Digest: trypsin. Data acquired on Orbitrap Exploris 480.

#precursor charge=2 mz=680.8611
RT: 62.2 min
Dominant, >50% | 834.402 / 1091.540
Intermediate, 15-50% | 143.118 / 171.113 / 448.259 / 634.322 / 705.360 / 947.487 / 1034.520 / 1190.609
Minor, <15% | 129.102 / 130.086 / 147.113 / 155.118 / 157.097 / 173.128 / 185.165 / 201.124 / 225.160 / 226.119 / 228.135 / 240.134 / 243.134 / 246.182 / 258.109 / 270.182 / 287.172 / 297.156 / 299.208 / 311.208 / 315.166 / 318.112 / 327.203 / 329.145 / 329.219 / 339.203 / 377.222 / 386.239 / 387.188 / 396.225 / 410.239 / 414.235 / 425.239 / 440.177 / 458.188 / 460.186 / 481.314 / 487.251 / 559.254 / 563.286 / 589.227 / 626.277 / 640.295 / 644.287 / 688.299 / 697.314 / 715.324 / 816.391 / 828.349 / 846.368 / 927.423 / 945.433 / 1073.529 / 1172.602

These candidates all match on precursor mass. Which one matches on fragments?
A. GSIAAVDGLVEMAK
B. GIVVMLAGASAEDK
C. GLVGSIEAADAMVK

C

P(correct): 0.99
Annotated peaks: 129.10 (y1-18), 130.09 (y1-17), 143.12 (a2), 147.11 (y1), 157.10 (VG internal), 171.11 (b2), 173.13 (SI-28 internal), 201.12 (SI internal), 243.13 (IE internal), 246.18 (y2), 258.11 (AAD internal), 270.18 (b3), 299.21 (a4), 318.11 (DAM internal), 327.20 (b4), 329.15 (AADA internal), 377.22 (y3), 386.24 (a5), 387.19 (GSIE internal), 396.23 (b5-18), 414.24 (b5), 448.26 (y4), 563.29 (y5), 634.32 (y6), 705.36 (y7), 816.39 (y8-18), 834.40 (y8), 947.49 (y9), 1034.52 (y10), 1073.53 (y11-18), 1091.54 (y11), 1172.60 (y12-18), 1190.61 (y12)